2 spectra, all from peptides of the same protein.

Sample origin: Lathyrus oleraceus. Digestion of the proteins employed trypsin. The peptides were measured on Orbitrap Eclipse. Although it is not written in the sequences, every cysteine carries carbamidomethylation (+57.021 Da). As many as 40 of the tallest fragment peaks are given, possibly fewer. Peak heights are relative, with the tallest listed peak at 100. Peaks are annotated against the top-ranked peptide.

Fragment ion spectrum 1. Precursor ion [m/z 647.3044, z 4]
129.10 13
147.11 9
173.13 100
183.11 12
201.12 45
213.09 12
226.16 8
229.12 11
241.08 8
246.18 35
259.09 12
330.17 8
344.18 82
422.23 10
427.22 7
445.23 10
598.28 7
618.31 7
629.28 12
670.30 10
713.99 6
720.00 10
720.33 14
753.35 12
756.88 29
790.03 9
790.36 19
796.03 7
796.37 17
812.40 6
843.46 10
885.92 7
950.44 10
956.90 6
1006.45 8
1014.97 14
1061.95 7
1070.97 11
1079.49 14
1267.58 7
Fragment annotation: a2 = 173.13, y3-NH3 = 344.18, b2 = 201.12, y2 = 246.18, y14++ = 756.88, y21+++ isotope = 796.37, y19++ = 1079.49, y19+++ isotope = 720.33, y18++ = 1014.97, y1-H2O = 129.10, b2-H2O = 183.11, internal-EE = 259.09, internal-VE = 229.12, y19-NH3++ = 1070.97, y8++ = 422.23, y8 = 843.46, internal-PKEGEE = 670.30, y19+++ = 720.00, y17++ = 950.44, y1 = 147.11, y18-NH3++ = 1006.45, b3 = 330.17, internal-PK = 226.16, internal-EE-H2O = 241.08, y16++ = 885.92, y21+++ = 796.03, internal-PKAEGD = 598.28, y6 = 618.31, y15-H2O++ = 812.40
Leading candidate: TVEVEEEEEPKEGEEPKAEGDVK
Conf.: 99%

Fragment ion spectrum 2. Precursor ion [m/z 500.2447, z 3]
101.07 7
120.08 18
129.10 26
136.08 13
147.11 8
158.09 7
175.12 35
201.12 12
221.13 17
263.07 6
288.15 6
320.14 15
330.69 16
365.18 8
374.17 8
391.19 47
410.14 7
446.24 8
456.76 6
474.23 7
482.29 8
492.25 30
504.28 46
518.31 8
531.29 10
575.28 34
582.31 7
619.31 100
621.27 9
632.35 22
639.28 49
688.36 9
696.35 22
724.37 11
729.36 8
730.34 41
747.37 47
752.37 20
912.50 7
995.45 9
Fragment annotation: y5 = 619.31, b5 = 639.28, y6 = 747.37, y3 = 391.19, y4 = 504.28, y6-NH3 = 730.34, y1 = 175.12, b5-CH4SO = 575.28, b4 = 492.25, b6 = 752.37, imm. F = 120.08, b5++ = 320.14, internal-LS = 201.12, a6 = 724.37, b8 = 995.45, b5-H2O = 621.27, y6-H2O = 729.36, y6-H2O++ = 365.18, y3-NH3 = 374.17, imm. Q = 101.07, y1-NH3 = 158.09, internal-FDM[Oxidation] = 410.14, b4-H2O = 474.23, internal-DM[Oxidation] = 263.07
Leading candidate: KTFDM[Oxidation]IQDLSER
Conf.: 99%

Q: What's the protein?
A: Histidine kinase/HSP90-like ATPase domain-containing protein (KIW84_022757, A0A9D4YFN9, Pisum sativum).

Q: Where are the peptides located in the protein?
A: TVEVEEEEEPKEGEEPKAEGDVK (302-324), KTFDMIQDLSER (471-482).

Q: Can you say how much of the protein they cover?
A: 35/795 residues (4%).